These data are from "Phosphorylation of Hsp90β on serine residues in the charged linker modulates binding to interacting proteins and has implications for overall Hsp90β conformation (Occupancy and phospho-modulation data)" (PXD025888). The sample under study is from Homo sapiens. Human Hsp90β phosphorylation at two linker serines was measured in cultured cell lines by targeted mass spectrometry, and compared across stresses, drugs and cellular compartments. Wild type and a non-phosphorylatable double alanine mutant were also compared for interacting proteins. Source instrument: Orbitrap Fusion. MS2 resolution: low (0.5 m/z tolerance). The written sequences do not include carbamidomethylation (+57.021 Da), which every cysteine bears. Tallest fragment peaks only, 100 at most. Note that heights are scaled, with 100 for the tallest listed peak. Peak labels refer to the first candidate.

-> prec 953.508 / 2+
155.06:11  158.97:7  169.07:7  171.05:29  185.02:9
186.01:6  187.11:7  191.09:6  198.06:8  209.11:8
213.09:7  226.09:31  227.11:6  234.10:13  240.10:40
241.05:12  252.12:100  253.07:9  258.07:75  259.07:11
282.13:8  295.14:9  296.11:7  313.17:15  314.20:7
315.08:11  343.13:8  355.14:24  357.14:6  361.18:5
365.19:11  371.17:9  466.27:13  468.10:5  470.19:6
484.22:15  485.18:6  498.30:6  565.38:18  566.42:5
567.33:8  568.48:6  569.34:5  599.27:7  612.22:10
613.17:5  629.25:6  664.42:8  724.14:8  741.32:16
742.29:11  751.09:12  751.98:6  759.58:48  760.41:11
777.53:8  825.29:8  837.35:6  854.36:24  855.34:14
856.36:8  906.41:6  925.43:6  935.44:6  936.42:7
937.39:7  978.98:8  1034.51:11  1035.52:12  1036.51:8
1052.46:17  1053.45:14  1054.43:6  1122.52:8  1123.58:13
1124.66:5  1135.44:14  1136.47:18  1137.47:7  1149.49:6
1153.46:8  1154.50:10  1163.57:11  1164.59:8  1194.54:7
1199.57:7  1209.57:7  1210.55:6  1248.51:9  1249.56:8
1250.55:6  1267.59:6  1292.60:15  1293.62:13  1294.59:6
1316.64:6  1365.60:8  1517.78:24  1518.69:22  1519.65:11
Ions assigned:
y1+ +K(+8.01)	155.06
y2+ +P	252.12
y3+ +I	365.19
y4+ +T	466.27
y5+ +V	565.38
y6+ +V	664.42
y7+ +L	777.53
y9+ +QE	1034.51
y10+ +E	1163.57
y11+ +E	1292.60
y13+ +PQ	1517.78
y13++	759.58
b2+ +VA	171.05
b3+ +S	258.07
y2-H2O+	234.10
b3-H2O+	240.10
b4-H2O+	371.17
b5-H2O+	468.10
b8-H2O+	854.36
a4+	361.18
y5+ isotope	566.42
y10+ isotope	1164.59
y11+ isotope	1293.62
y13+ isotope	1518.69
Best match: VASMPQEEQELVVTIPK(+8.01)
ID confidence: high
PTMs: a heavy SILAC label on K17; Elemental formula: C77[13C]6H140N18[15N]2O28S; Calculated monoisotopic mass: 1905.0009 Da; Share of listed intensity explained: 44%; Backbone bonds with an ion: 13 of 16; Protein: Bromodomain-containing protein 2 (BRD2, P25440); Taxon: Homo sapiens; Observed mass: 1905.001 Da